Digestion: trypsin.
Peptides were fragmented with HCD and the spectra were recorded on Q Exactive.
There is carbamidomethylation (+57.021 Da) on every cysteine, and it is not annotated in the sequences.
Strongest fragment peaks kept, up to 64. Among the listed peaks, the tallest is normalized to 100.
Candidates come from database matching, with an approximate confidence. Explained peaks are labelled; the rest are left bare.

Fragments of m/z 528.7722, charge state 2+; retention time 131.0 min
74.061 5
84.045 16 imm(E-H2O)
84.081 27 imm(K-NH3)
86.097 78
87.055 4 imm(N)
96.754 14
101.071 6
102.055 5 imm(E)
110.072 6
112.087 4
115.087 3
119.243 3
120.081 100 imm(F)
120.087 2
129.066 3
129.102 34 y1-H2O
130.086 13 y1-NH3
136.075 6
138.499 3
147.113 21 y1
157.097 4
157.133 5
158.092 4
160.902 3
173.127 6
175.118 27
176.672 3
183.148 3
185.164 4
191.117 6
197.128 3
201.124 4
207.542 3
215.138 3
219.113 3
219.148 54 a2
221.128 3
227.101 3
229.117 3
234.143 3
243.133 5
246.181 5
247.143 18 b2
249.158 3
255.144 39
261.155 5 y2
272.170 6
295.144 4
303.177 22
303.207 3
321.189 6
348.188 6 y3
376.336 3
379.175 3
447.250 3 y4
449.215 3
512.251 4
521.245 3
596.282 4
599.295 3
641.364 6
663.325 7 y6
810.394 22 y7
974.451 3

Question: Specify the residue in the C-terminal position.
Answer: K (lysine).

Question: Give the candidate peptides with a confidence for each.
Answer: VFFSEVSNK
Reliability: very high